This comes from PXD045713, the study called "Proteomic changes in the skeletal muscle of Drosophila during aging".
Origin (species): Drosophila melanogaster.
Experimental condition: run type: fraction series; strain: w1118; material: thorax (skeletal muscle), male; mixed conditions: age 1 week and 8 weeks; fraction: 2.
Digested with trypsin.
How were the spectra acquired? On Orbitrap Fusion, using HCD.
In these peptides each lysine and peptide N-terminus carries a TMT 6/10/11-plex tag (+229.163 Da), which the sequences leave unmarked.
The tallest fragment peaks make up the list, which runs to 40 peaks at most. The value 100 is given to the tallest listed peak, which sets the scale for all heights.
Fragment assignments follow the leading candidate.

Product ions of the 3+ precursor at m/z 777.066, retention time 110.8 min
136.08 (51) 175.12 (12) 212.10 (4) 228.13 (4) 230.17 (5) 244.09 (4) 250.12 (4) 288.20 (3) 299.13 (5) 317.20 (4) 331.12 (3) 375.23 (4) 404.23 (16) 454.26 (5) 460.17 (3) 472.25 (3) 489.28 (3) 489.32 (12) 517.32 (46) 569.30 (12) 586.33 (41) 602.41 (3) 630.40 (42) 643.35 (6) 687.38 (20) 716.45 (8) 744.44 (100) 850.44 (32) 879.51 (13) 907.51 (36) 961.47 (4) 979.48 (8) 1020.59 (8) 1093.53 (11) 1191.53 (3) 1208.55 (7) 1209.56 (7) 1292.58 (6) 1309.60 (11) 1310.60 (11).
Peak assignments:
175.12 y1
288.20 y2
375.23 y3
489.28 y4
586.33 y5
687.38 y6
850.44 y7
979.48 y8
1093.53 y9
1208.55 y10
1309.60 y11
317.20 b1
404.23 b2
517.32 b3
630.40 b4
744.44 b5
907.51 b6
1020.59 b7
472.25 y4-NH3
569.30 y5-NH3
961.47 y8-H2O
1191.53 y10-NH3
1292.58 y11-NH3
489.32 a3
602.41 a4
716.45 a5
879.51 a6
212.10 int PN
228.13 int LN
244.09 int NE
299.13 int PNS
331.12 int TDN
460.17 int TDNE
136.08 imm. Y
230.17 tag ion
1209.56 y10 13C
1310.60 y11 13C
Candidate peptides:
* SSILNYLTDNEYTPNSLR [0.99]
Molecular formula: C99[13C]4H162N25[15N]O35 | Calculated mass: 2328.1800 Da | Intensity explained: 98% | Backbone bonds with an ion: 17 of 17 | Measured neutral mass: 2328.176 Da